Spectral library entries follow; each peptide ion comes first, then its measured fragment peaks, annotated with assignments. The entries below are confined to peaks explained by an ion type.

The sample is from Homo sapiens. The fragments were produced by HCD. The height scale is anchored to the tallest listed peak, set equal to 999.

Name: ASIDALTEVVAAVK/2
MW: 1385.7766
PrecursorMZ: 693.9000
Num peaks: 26
129.102 931 y1-H2O
130.086 162 y1-NH3
147.113 315 y1
173.128 141 SI-CO internal
187.144 140 LT-CO internal
201.123 220 SI internal
215.138 165 LT internal
229.118 207 ID internal
246.180 143 y2
254.149 207 b3-H2O
300.154 241 IDA internal
316.151 190 SID internal
369.176 203 b4-H2O
387.186 219 b4
388.256 237 y4
440.213 214 b5-H2O
458.224 159 b5
487.325 186 y5
553.297 148 b6-H2O
571.314 203 b6
586.390 175 y6
715.436 319 y7
816.483 999 y8
929.566 641 y9
1000.607 390 y10
1115.630 568 y11
P(correct): 90%

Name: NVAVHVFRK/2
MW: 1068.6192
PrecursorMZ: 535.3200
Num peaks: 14
110.072 303 imm(H)
120.081 123 imm(F)
129.103 127 y1-H2O
130.087 73 y1-NH3
147.114 65 y1
186.124 999 a2
214.118 575 b2
237.134 126 VH internal
268.127 102 b3-NH3
285.156 612 b3
450.286 139 y3
549.353 351 y4
686.413 577 y5
856.517 375 y7
P(correct): 99%

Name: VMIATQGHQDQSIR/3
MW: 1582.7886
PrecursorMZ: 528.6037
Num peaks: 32
110.072 121 imm(H)
157.134 83 IA-CO internal
175.119 212 y1
185.128 111 IA internal
203.121 999 a2
230.114 85 TQ internal
231.116 464 b2
375.235 123 y3
442.223 214 y7++
470.734 166 y8++
485.283 65 y4-H2O
486.268 79 y4-NH3
503.294 544 y4
525.758 125 y9-H2O++
526.252 224 y9-NH3++
534.764 56 y9++
576.282 121 y10-H2O++
585.287 387 y10++
611.800 246 y11-H2O++
618.321 290 y5
620.805 392 y11++
668.346 85 y12-H2O++
668.839 85 y12-NH3++
677.349 359 y12++
729.355 100 y6-NH3
742.868 60 y13++
746.380 452 y6
883.438 277 y7
940.460 630 y8
1051.492 76 y9-NH3
1068.518 82 y9
1169.568 60 y10
P(correct): 99%